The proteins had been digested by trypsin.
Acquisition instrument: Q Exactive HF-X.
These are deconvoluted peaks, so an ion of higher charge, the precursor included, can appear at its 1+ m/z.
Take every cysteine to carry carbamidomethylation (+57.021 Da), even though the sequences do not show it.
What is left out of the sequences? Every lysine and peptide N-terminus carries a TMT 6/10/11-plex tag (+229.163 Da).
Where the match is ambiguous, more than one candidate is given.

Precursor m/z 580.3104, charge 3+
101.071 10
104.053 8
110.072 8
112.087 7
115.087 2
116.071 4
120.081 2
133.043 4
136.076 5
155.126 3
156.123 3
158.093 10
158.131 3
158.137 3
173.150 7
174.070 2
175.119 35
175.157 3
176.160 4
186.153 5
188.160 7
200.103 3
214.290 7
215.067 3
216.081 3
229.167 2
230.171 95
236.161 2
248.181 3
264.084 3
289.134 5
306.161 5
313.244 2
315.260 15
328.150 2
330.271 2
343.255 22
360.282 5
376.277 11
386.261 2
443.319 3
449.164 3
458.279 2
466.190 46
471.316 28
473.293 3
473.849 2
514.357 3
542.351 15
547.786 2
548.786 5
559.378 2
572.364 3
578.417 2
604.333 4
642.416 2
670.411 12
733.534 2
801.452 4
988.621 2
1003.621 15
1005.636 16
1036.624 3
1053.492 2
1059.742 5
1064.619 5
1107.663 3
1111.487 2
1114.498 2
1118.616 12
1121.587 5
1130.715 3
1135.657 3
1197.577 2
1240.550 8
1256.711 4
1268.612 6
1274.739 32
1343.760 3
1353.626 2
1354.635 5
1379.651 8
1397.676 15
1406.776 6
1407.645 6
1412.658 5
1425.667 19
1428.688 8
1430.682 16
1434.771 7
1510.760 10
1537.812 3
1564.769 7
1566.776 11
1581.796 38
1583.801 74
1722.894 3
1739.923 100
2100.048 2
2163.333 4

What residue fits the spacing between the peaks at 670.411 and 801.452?
That is a gap of 131.041, so it matches methionine (M) (residue mass 131.040).

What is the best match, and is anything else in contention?
LQAQMKDCMR
Probability correct: 0.99

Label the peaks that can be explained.
230.17 cleaved tag, 466.19 y3, 175.12 y1, 471.32 b2, 343.26 b1, 542.35 b3, 315.26 a1, 670.41 b4, 158.09 y1-NH3, 101.07 Imm-Q, 1379.65 y9-NH3, 104.05 Imm-M, 112.09 Imm-R-NH3, 1268.61 y8, 306.16 y2, 289.13 y2-NH3, 801.45 b5, 1256.71 b7-NH3, 133.04 Imm-C(cam), 604.33 internal-MKD, 449.16 y3-NH3, 514.36 a3, 443.32 a2, 642.42 a4, 1197.58 y7

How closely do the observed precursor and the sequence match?
By calculation the m/z is 580.3104, which means an error of 0.0 ppm.

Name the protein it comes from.
Myosin-9 (MYH9, P35579), residues 1643 to 1652.

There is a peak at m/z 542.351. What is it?
Assignment for m/z 542.351: b3, i.e. the first 3 residues (LQA), charge 1+.